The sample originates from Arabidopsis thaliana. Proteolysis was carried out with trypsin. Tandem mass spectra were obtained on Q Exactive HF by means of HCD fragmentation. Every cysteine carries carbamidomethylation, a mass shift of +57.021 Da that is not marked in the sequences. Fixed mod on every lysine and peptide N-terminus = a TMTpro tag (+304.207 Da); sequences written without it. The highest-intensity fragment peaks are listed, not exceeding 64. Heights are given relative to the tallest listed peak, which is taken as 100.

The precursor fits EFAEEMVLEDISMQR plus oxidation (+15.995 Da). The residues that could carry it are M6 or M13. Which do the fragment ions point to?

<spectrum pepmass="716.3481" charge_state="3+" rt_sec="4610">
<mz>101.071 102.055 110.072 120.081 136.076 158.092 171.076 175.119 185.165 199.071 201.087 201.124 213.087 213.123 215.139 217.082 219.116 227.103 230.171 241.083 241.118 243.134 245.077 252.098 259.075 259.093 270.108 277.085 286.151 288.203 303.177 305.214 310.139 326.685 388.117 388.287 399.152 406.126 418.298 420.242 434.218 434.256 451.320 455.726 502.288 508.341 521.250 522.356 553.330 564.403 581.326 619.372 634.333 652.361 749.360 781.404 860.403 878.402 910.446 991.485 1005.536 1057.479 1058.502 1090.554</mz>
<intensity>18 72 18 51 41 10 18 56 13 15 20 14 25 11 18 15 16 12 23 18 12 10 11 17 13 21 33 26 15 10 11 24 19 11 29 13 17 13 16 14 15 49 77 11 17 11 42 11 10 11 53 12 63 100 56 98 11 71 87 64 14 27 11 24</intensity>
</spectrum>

Agreement with y5 at 634.333, y7 at 878.402 and y8 at 991.485 is found for M6 but not for M13. EFAEEM(+15.99)VLEDISMQR, modified at M6.

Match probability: 0.99
Annotation:
m/z 652.361: b3
m/z 781.404: b4
m/z 910.446: b5
m/z 102.055: imm. E
m/z 878.402: y7
m/z 991.485: y8
m/z 634.333: y5
m/z 749.360: y6
m/z 175.119: y1
m/z 581.326: b2
m/z 120.081: imm. F
m/z 434.256: b1
m/z 521.250: y4
m/z 388.117: int(EEM(+15.99)-H2O)
m/z 1057.479: b6
m/z 277.085: int(EM(+15.99))
m/z 1090.554: y9
m/z 305.214: tag ion
m/z 259.093: int(EE)
m/z 201.087: int(AE)
m/z 241.083: int(EE-H2O)
m/z 215.139: int(LE-CO)
m/z 101.071: imm. Q
m/z 286.151: y2-NH3
m/z 434.218: y3
m/z 217.082: int(ED-CO)
m/z 201.124: int(IS)
m/z 259.075: int(EM(+15.99)-H2O)
m/z 406.126: int(EEM(+15.99))
m/z 245.077: int(ED)
m/z 303.177: y2
m/z 243.134: int(LE)
m/z 158.092: y1-NH3
m/z 553.330: a2